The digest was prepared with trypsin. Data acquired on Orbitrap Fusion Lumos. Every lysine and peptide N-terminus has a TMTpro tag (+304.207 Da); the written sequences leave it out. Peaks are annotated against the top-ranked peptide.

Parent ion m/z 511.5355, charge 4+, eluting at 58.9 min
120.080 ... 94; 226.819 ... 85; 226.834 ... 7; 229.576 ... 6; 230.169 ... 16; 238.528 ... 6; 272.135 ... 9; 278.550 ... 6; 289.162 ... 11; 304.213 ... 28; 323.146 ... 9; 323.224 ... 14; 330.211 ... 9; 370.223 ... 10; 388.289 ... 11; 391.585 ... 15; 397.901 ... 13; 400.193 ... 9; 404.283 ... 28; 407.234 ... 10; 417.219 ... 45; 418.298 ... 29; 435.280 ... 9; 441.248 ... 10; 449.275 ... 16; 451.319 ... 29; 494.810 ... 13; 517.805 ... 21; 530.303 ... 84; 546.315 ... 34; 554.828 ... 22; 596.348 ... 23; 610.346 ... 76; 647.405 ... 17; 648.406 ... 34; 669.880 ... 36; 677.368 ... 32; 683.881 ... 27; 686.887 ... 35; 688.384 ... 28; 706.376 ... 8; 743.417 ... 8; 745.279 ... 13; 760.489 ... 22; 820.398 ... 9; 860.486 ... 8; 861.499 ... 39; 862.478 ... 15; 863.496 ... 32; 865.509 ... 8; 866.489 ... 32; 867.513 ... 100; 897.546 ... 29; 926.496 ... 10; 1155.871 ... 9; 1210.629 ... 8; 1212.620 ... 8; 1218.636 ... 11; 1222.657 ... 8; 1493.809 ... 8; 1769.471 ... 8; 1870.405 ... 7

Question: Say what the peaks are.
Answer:
- 289.162: y2
- 417.219: y3
- 530.303: y4
- 677.368: y5
- 418.298: b1
- 647.405: b3
- 760.489: b4
- 897.546: b5
- 449.275: b5²⁺
- 517.805: b6²⁺
- 546.315: b7²⁺
- 610.346: b8²⁺
- 407.234: b8³⁺
- 683.881: b9²⁺
- 272.135: y2-NH3
- 400.193: y3-NH3
- 926.496: b13-NH3²⁺
- 323.146: int. HGQ
- 120.080: immonium F

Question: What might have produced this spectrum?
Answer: ITQLHHGQFFLQNR
Estimated probability: 99%
Other contenders: none close

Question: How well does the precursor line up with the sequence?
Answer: The m/z should be 511.5356 in theory, so the error is -0.3 ppm.

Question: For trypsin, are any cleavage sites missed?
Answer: No, none.